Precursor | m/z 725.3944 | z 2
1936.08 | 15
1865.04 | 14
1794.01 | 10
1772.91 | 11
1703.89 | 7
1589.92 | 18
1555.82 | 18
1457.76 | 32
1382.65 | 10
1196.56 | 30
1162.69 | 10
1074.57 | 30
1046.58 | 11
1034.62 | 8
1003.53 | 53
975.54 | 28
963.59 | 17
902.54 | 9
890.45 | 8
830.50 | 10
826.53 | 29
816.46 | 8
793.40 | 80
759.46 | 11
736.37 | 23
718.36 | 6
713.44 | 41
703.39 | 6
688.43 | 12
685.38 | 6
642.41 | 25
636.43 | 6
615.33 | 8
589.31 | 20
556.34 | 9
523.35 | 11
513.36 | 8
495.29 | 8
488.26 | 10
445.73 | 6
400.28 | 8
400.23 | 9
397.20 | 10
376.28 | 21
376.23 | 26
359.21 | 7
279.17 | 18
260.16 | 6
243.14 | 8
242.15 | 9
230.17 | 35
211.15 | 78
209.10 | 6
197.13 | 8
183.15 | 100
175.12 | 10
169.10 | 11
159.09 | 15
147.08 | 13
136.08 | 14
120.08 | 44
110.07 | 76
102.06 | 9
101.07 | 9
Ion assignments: y2 +LF 279.17, y3 +P 376.23, b1 +[TMT6plex]-E 359.21, b2 +E 488.26, b3 +T 589.31, b4 +F 736.37, b5 +G 793.40, b6 +P 890.45, b7 +L 1003.53, b8 +A 1074.57, b4-H2O 718.36, a7 975.54, a8 1046.58, imm. E 102.06, imm. F 120.08, tag ion 230.17
Best match: [TMT6plex]-EETFGPLAPLF - 0.99
Modified residues: a TMT 6/10/11-plex tag on the N-terminus | Molecular formula: C67[13C]4H105N12[15N]O19 | Calculated monoisotopic mass: 1448.7754 Da | Cleavages seen: 9 of 10 | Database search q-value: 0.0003 | Measured neutral mass: 1448.774 Da | Cleavage: one end was not made by the enzyme

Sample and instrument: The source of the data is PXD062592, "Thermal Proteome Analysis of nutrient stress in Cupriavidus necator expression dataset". Sample source (organism): Cupriavidus necator H16. Conditions of this sample: strain: H16; material: cells. Proteolytic enzyme: trypsin. Instrument used: Q Exactive. The software merged each recognised isotope cluster into one peak at charge 1.